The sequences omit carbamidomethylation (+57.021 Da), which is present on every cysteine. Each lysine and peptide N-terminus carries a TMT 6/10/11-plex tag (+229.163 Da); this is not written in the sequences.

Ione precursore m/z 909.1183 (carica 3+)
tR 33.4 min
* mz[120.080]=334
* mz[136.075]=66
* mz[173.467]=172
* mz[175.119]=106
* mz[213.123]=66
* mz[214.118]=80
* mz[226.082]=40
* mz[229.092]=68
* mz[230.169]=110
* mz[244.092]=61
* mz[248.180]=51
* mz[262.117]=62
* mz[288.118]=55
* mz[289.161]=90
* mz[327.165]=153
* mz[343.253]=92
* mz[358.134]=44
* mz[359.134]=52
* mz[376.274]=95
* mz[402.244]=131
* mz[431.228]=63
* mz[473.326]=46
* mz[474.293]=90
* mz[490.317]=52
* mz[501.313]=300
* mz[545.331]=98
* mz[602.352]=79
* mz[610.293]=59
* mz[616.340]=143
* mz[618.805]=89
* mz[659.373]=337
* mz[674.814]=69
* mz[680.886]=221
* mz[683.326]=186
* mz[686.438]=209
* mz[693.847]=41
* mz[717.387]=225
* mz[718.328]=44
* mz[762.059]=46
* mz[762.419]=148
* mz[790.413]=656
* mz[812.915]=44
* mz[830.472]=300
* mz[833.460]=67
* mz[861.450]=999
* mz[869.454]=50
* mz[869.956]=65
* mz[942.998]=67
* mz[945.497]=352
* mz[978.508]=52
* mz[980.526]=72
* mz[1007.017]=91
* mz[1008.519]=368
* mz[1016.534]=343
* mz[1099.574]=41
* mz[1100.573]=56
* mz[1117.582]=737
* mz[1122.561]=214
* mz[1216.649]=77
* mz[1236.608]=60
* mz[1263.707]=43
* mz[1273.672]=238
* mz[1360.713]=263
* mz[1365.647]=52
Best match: LMAGGMAFNNESGVTADLTDVLNR
Confidence in the match: secure, 99%
Other candidates: none in contention
Modifications: only the fixed ones
Formula: C112[13C]4H190N31[15N]O39S2
Calculated mass: 2724.3414 Da
Error: -3.1 ppm
Intensity explained: 77%
Backbone bonds with an ion: 23 of 23
Taxon: Chaetomium thermophilum
Order not shown by the fragments: none
Fragment assignments: imm(F) at 120.080, y1 at 175.119, int(NE-H2O) at 226.082, int(NN) at 229.092, whole tag at 230.169, int(NE) at 244.092, int(FN) at 262.117, int(TAD) at 288.118, y2 at 289.161, b1 at 343.253, int(NNE) at 358.134, y3 at 402.244, b2 at 474.293, y4 at 501.313, b3 at 545.331, b4 at 602.352, y5 at 616.340, b5 at 659.373, y6 at 717.387, a6 at 762.419, b6 at 790.413, y7 at 830.472, a7 at 833.460, b7 at 861.450, y8 at 945.497, a8 at 980.526, b8 at 1008.519, y9 at 1016.534, y10-H2O at 1099.574, y10-H2O isotope at 1100.573, y10 at 1117.582, b9 at 1122.561, y11 at 1216.649, b10 at 1236.608, y12 at 1273.672, y13 at 1360.713, b11 at 1365.647

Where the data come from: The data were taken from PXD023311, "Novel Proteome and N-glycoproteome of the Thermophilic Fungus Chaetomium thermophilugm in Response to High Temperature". Sample organism: Thermochaetoides thermophila. Sample conditions: strain: CGMCC 3.17990; material: mycelium; medium: CCM medium; time: 3 days growth; temperature: 30, 50 and 55 °C mixed in one TMT set; fraction: 6. The digestion used trypsin. Acquired on Q Exactive Plus with HCD.